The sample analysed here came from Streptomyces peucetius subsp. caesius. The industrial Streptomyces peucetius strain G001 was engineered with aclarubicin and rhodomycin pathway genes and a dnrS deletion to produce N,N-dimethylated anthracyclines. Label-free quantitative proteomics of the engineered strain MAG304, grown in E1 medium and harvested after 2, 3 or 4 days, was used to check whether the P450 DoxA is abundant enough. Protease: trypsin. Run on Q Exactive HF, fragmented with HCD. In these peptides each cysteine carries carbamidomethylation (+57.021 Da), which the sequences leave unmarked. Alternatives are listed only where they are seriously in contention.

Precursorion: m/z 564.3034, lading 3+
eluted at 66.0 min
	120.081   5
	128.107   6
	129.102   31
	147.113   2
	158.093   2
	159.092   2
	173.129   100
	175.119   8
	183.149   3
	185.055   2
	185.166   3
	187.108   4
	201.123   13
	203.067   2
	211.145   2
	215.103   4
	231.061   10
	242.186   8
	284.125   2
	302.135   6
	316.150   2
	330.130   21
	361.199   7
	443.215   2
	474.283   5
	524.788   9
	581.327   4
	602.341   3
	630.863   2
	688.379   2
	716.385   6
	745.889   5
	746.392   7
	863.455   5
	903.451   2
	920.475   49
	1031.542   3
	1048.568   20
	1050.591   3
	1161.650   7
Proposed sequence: SLDDVLKGFNQLWR
ID confidence: very high
Could also be: none found
Modified residues: none; Chemical formula: C77H119N21O22; Theoretical neutral mass: 1689.8839 Da; Precursor mass error: +2.7 ppm; Share of listed intensity explained: 84%; Protein: Aminoacyltransferase (OGH68_18515, A0ABY6I980); Stretches of unproven order: S1-L2
Matched peaks:
	120.081   5 imm(F)
	128.107   6 unknown
	129.102   31 unknown
	147.113   2 unknown
	158.093   2 y1-NH3
	159.092   2 imm(W)
	173.129   100 a2
	175.119   8 y1
	183.149   3 unknown
	185.055   2 unknown
	185.166   3 unknown
	187.108   4 internal-DV-CO
	201.123   13 b2
	203.067   2 internal-DD-CO
	211.145   2 unknown
	215.103   4 internal-DV
	231.061   10 internal-DD
	242.186   8 internal-LK
	284.125   2 unknown
	302.135   6 unknown
	316.150   2 b3
	330.130   21 internal-DDV
	361.199   7 y2
	443.215   2 internal-LDDV
	474.283   5 y3
	524.788   9 y8(2+)
	581.327   4 y9(2+)
	602.341   3 y4
	630.863   2 y10(2+)
	688.379   2 y11(2+)
	716.385   6 y5
	745.889   5 y12(2+)
	746.392   7 y12(2+) isotope
	863.455   5 y6
	903.451   2 y7-NH3
	920.475   49 y7
	1031.542   3 y8-NH3
	1048.568   20 y8
	1050.591   3 unknown
	1161.650   7 y9